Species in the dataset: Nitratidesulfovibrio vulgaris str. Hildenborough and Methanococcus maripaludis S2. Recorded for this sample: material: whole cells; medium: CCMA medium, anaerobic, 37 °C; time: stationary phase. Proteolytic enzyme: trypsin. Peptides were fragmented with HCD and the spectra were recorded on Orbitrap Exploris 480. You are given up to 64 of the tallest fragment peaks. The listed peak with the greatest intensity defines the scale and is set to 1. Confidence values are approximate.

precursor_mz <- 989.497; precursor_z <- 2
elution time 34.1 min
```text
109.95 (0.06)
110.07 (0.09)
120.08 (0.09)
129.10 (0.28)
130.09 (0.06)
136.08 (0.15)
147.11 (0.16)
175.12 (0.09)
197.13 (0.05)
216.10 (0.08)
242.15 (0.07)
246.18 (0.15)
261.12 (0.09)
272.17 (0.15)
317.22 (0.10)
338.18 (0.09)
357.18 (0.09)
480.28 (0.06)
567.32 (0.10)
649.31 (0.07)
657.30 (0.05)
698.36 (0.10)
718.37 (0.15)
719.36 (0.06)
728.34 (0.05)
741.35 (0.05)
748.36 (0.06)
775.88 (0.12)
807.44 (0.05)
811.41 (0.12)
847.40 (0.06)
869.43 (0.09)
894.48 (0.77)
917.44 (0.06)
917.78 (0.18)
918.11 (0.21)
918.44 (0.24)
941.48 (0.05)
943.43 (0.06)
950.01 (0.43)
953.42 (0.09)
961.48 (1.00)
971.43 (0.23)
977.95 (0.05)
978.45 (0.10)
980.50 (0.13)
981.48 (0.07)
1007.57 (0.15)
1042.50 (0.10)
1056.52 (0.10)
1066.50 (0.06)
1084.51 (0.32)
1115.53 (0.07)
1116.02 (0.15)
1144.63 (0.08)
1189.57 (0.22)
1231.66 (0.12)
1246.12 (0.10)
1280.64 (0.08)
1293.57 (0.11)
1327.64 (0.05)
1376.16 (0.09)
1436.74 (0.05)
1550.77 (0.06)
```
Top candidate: AGLDAN(deam)GFSHIPVMSYAVK (very likely)
Intensity explained: 50%
Backbone bonds with an ion: 14 of 18
Measured neutral mass: 1976.979 Da
Peaks accounted for: y1 (147.11); y2 (246.18); y3 (317.22); y4 (480.28); y5 (567.32); y6 (698.36); y8 (894.48); y9 (1007.57); y10 (1144.63); y11 (1231.66); y13++ (718.37); y14 (1550.77); y14++ (775.88); y15++ (811.41); b3 (242.15); b4 (357.18); b10 (971.43); b11 (1084.51); b13 (1280.64); y1-H2O (129.10); y1-NH3 (130.09); b10-H2O (953.42); b11-H2O (1066.50); b15-NH3++ (741.35); a10 (943.43); a11 (1056.52); parent-H2O++ (980.50); internal PV (197.13); internal SHI (338.18); immonium H (110.07); immonium F (120.08); immonium Y (136.08)